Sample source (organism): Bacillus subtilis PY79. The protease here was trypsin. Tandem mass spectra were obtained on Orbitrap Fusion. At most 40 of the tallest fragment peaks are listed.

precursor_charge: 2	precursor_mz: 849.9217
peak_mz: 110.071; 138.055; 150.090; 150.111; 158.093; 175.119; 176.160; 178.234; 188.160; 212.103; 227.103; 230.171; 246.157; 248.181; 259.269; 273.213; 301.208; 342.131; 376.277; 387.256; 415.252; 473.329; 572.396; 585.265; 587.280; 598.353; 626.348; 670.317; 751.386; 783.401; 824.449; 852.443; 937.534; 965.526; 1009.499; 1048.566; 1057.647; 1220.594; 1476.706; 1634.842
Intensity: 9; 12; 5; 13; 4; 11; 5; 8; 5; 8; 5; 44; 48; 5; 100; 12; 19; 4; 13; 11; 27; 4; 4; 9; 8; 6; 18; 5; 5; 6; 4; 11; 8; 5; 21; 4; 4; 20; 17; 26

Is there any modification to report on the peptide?
Yes: a TMT 6/10/11-plex tag on the N-terminus and oxidation on M8.

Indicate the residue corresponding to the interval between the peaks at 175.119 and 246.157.
The separation is 71.038, consistent with alanine (A) at residue mass 71.037.

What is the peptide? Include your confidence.
(+229.16)-ANPNPEIM(+15.99)PEDAR
Match confidence: 99%

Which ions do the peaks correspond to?
175.119 y1 | 246.157 y2 | 587.280 y5 | 301.208 b1 | 415.252 b2 | 626.348 b4 | 852.443 b6 | 965.526 b7 | 158.093 y1-NH3 | 670.317 y6-CH4SO | 783.401 y7-CH4SO | 1009.499 y9-CH4SO | 585.265 y10-H2O^2 | 1220.594 y11-CH4SO | 1048.566 b8-CH4SO | 273.213 a1 | 387.256 a2 | 598.353 a4 | 824.449 a6 | 937.534 a7 | 342.131 int(PED) | 230.171 whole tag

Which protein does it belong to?
Bifunctional malic/malolactic enzyme (ytsJ, O34962), residues 285 to 297.

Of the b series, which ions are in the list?
b1, b2, b4, b6 and b7.